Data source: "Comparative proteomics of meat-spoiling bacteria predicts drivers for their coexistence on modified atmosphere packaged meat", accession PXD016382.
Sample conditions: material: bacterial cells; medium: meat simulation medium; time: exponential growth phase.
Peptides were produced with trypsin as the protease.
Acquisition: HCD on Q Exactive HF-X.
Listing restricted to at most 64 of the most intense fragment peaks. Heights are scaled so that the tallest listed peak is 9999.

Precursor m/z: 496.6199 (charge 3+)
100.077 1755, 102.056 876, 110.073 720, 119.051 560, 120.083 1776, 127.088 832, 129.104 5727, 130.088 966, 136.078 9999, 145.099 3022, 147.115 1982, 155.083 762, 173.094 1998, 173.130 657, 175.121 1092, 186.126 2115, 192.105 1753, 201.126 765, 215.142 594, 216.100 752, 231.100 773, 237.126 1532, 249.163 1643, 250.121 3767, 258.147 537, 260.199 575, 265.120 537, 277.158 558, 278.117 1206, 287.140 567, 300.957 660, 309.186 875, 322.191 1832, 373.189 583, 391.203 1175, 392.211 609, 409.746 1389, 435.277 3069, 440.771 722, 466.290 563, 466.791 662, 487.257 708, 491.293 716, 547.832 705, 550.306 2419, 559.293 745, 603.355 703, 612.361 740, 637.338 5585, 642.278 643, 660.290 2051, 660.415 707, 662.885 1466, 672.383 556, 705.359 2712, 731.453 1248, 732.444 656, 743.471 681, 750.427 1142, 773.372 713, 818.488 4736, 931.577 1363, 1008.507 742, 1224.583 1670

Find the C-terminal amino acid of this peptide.
Lysine (K)

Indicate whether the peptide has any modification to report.
The answer is no.

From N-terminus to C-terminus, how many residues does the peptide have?
12 residues long.

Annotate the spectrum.
imm E = 102.056; imm H = 110.073; y1-H2O = 129.104; y1-NH3 = 130.088; imm Y = 136.078; y1 = 147.115; a2 = 237.126; y2-NH3 = 258.147; b2 = 265.120; b6 2+ = 373.189; y7 2+ = 440.771; y8 2+ = 491.293; y9 2+ = 547.832; y10-H2O 2+ = 603.355; y10 2+ = 612.361; y11 2+ = 662.885; y6 = 743.471

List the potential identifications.
YTELTHLEILQK
ID confidence: 90%
Next best: none

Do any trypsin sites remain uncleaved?
Zero missed sites.